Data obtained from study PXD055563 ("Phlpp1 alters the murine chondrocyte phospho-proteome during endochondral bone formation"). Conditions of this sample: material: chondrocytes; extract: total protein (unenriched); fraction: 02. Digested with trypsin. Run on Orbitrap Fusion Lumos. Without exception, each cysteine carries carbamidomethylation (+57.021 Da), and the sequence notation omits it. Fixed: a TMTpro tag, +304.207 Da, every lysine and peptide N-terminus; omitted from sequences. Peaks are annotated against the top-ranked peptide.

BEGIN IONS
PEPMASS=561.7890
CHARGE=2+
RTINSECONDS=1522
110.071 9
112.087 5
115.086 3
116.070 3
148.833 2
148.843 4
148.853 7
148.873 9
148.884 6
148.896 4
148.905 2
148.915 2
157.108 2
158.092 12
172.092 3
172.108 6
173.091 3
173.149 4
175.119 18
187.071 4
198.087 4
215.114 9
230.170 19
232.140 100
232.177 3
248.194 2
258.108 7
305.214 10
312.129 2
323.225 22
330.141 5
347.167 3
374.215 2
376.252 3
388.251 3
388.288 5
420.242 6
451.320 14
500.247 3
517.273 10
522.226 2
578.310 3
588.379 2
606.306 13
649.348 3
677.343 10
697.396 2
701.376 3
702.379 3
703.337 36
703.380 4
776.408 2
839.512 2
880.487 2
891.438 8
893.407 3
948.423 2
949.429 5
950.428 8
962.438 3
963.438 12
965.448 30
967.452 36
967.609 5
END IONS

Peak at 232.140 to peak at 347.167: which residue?
The spacing of 115.027 matches aspartate (D), whose residue mass is 115.027.

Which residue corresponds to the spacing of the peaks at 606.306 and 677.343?
Spacing 71.037 -> alanine (A), residue mass 71.037.

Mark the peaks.
175.119 = y(1) | 232.140 = y(2) | 347.167 = y(3) | 517.273 = y(5) | 703.337 = y(7) | 420.242 = b(1) | 606.306 = b(3) | 677.343 = b(4) | 776.408 = b(5) | 891.438 = b(6) | 157.108 = y(1)-H2O | 158.092 = y(1)-NH3 | 215.114 = y(2)-NH3 | 330.141 = y(3)-NH3 | 500.247 = y(5)-NH3 | 578.310 = a(3) | 649.348 = a(4) | 187.071 = int(GE) | 258.108 = int(GEA) | 112.087 = imm R-NH3 | 305.214 = cleaved tag

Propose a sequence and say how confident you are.
  DGEAVDGR (very strong)

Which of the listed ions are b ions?
b1, b3, b4, b5 and b6.

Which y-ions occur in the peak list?
y1, y2, y3, y5 and y7.